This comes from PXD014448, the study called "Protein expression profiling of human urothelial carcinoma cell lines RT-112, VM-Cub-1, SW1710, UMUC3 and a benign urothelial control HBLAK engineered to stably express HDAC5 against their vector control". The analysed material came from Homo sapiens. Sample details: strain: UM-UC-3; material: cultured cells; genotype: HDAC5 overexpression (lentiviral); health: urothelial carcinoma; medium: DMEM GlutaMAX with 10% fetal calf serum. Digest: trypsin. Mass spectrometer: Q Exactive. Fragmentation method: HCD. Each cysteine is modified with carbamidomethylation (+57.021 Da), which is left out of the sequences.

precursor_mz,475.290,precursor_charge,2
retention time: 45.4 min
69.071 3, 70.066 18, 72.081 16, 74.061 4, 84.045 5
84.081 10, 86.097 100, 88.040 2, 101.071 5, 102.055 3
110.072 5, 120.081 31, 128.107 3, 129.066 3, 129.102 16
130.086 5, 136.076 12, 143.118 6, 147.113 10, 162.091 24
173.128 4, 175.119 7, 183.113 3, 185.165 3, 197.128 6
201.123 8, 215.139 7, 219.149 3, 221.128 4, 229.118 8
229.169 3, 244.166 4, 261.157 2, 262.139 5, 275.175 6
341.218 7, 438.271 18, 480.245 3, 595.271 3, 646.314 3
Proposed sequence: IDIGLPPPK (very high, 99%)
Calculated monoisotopic mass: 948.5644 Da
Matched intensity: 54%
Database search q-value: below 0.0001
Organism: Homo sapiens
Order not fixed by the main ion series: I1-D2, I3-L5
Marked peaks: 86.10 is imm. L/I, 438.27 is y4, 70.07 is imm. P, 129.10 is y1-H2O, 147.11 is y1, 84.08 is imm. K-NH3, 201.12 is a2, 229.12 is b2, 341.22 is y3, 130.09 is y1-NH3, 244.17 is y2, 88.04 is imm. D